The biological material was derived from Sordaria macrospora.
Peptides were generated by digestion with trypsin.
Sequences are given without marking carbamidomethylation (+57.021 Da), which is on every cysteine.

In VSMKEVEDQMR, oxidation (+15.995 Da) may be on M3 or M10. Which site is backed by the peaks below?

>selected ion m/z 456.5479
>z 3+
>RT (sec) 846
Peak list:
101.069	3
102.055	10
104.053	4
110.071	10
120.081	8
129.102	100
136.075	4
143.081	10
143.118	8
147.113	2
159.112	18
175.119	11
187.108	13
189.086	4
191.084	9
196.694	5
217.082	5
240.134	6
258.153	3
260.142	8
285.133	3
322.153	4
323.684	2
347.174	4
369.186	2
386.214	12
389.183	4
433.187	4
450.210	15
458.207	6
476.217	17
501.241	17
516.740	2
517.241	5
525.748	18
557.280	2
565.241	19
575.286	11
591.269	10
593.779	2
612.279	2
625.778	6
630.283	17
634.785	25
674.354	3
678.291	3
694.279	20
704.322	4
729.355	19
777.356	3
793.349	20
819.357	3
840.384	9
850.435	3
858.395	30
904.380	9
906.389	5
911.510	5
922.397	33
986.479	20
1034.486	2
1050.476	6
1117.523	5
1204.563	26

The ions y5 at 694.279, y6 at 793.349 and y7 at 922.397 fit M10 and not M3. The position is M10, as in VSMKEVEDQM[Oxidation]R.

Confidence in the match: secure
Marked peaks: y1 at 175.119 | y2 at 322.153 | y3 at 450.210 | y4 at 565.241 | y5 at 694.279 | y6 at 793.349 | y7 at 922.397 | y8 at 1050.476 | y8^2 at 525.748 | y9^2 at 591.269 | y10^2 at 634.785 | b2 at 187.108 | b5 at 575.286 | b6 at 674.354 | y3-CH4SO at 386.214 | y3-NH3 at 433.187 | y4-CH4SO at 501.241 | y5-CH4SO at 630.283 | y6-CH4SO at 729.355 | y7-CH4SO at 858.395 | y7-H2O at 904.380 | y8-H2O^2 at 516.740 | y8-NH3^2 at 517.241 | y9-CH4SO at 1117.523 | y10-CH4SO at 1204.563 | y10-H2O^2 at 625.778 | b5-H2O at 557.280 | a2 at 159.112 | int(SMK) at 347.174 | int(MKE) at 389.183 | int(SMKE) at 476.217 | immonium E at 102.055 | immonium M at 104.053